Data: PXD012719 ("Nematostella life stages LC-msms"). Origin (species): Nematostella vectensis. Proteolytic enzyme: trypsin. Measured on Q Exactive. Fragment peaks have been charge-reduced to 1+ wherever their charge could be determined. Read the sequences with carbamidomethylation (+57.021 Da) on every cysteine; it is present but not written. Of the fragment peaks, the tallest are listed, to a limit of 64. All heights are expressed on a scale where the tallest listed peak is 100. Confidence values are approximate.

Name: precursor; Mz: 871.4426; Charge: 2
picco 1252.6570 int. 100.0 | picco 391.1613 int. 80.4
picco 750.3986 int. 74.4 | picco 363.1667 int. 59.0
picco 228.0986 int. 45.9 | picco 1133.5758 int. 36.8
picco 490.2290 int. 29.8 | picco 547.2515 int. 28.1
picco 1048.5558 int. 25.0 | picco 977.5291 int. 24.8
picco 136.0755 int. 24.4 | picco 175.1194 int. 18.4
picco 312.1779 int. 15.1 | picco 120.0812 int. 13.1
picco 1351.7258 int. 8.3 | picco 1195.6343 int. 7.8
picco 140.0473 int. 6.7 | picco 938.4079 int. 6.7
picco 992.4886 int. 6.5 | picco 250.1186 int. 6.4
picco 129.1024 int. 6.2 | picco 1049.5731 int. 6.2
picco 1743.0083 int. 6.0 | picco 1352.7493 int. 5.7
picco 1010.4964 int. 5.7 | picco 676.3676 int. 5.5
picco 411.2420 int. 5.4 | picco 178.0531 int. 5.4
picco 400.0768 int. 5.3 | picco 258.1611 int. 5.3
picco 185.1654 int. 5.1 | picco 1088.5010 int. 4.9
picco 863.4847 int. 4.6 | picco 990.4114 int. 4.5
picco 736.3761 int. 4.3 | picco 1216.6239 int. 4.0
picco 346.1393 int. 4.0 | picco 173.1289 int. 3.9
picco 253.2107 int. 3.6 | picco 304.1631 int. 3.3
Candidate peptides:
1. [Acetyl]-ANYVGFANLPNQVHR 0.99
Mods: acetylation on the N-terminus
Chemical formula: C78H116N24O22
Monoisotopic mass: 1740.8696 Da
Matched intensity: 81%
Backbone bonds with an ion: 11 of 14
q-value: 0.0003
Protein: Septin-type G domain-containing protein (NEMVEDRAFT_v1g130720, A7ST61)
Organism: Nematostella vectensis
Residues whose order the peaks leave open: A1-N2, P10-Q12
Interpreted peaks:
picco 1252.6570 int. 100.0 <y11> | picco 391.1613 int. 80.4 <b3>
picco 750.3986 int. 74.4 <y6> | picco 363.1667 int. 59.0 <a3>
picco 228.0986 int. 45.9 <b2> | picco 1133.5758 int. 36.8 <?>
picco 490.2290 int. 29.8 <b4> | picco 547.2515 int. 28.1 <b5>
picco 1048.5558 int. 25.0 <y9> | picco 977.5291 int. 24.8 <y8>
picco 136.0755 int. 24.4 <imm Y> | picco 175.1194 int. 18.4 <y1>
picco 312.1779 int. 15.1 <y2> | picco 120.0812 int. 13.1 <imm F>
picco 1351.7258 int. 8.3 <y12> | picco 1195.6343 int. 7.8 <y10>
picco 140.0473 int. 6.7 <?> | picco 938.4079 int. 6.7 <?>
picco 992.4886 int. 6.5 <b9> | picco 250.1186 int. 6.4 <?>
picco 129.1024 int. 6.2 <?> | picco 1049.5731 int. 6.2 <?>
picco 1743.0083 int. 6.0 <?> | picco 1352.7493 int. 5.7 <?>
picco 1010.4964 int. 5.7 <?> | picco 676.3676 int. 5.5 <y12++>
picco 411.2420 int. 5.4 <y3> | picco 178.0531 int. 5.4 <?>
picco 400.0768 int. 5.3 <?> | picco 258.1611 int. 5.3 <?>
picco 185.1654 int. 5.1 <?> | picco 1088.5010 int. 4.9 <?>
picco 863.4847 int. 4.6 <y7> | picco 990.4114 int. 4.5 <?>
picco 736.3761 int. 4.3 <?> | picco 1216.6239 int. 4.0 <?>
picco 346.1393 int. 4.0 <?> | picco 173.1289 int. 3.9 <?>
picco 253.2107 int. 3.6 <?> | picco 304.1631 int. 3.3 <internal VGF>